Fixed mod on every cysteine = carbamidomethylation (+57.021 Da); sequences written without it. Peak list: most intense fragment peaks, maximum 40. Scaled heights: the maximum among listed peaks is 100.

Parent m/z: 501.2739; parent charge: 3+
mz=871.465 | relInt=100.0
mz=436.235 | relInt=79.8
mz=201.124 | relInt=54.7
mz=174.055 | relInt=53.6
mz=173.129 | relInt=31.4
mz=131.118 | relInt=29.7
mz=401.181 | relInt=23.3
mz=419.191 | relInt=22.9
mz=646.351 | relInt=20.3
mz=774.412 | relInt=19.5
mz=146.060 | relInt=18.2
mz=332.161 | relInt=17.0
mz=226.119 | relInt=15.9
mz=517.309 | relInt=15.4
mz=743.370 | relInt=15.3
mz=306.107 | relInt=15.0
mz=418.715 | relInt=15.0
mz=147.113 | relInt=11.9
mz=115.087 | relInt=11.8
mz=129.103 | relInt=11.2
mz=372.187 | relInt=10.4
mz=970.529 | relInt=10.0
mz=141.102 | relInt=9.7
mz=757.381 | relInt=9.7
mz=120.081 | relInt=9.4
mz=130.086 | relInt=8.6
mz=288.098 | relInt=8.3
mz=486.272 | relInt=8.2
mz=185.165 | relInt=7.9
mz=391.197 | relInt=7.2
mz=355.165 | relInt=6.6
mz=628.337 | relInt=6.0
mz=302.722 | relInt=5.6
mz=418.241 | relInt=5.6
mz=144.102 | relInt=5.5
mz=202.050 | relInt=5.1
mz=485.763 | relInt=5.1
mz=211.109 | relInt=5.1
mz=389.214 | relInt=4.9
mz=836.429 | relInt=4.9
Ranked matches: {"LW(+31.99)SLVPQEVRDK": "good"}
Modifications: dioxidation on W2
Calculated mass: 1500.7936 Da
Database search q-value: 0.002
From protein: Large ribosomal subunit protein uL15 (rpl-27a, Q9BKU5)
Residues: 78-89
Taxon: Caenorhabditis elegans
Matched peaks: y7 at 871.465 | y7^2+ at 436.235 | internal SL at 201.124 | internal SL-CO at 173.129 | b3-H2O at 401.181 | b3 at 419.191 | y5 at 646.351 | y6 at 774.412 | b2 at 332.161 | internal PQ at 226.119 | y4 at 517.309 | internal W(+31.99)S at 306.107 | y1 at 147.113 | y1-H2O at 129.103 | y8 at 970.529 | y6-NH3 at 757.381 | y1-NH3 at 130.086 | internal W(+31.99)S-H2O at 288.098 | a3 at 391.197 | y5-H2O at 628.337 | y3 at 418.241 | y8^2+ at 485.763

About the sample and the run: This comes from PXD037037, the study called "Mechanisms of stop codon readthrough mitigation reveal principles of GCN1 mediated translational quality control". Organisms in this study: Caenorhabditis elegans and Homo sapiens. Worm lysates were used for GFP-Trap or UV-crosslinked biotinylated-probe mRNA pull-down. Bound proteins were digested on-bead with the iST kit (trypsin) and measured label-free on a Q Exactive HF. The digest was prepared with trypsin. The fragmentation method was HCD, and the measurements were made on Q Exactive HF.